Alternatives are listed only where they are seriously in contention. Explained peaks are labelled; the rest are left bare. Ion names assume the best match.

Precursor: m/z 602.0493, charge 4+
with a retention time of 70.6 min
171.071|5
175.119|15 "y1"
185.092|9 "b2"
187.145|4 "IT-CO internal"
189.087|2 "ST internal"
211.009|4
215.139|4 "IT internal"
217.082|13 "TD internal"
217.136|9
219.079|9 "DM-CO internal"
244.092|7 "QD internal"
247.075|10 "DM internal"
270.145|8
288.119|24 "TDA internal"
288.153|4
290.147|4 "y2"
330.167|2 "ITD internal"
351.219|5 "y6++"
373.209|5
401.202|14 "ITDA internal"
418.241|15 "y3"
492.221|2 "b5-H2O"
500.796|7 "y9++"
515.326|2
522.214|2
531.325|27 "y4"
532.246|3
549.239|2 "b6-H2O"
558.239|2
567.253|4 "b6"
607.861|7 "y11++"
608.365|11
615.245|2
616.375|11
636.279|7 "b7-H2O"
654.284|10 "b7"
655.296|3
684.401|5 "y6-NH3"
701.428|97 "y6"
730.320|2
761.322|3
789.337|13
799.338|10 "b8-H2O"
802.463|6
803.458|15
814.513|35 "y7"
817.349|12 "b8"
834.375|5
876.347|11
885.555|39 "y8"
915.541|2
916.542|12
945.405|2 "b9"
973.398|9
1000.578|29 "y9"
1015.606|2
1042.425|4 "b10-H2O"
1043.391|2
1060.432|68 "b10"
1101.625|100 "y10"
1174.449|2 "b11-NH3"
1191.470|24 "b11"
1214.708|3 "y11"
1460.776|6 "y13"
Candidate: SPSTHGSYQDMITDAIVALKDR (0.99)
Modified residues: none; Backbone bonds with an ion: 16 of 21; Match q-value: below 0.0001; From protein: Histone H1 (SMACR_05926, A0A8S8ZTV5); Taxon: Sordaria macrospora; Precursor neutral mass: 2404.168 Da; Order not fixed by the main ion series: S1-P2, S3-G6, V17-A18

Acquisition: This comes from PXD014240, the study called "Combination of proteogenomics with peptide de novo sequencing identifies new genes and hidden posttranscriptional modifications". Sample organism: Sordaria macrospora. The protease here was trypsin.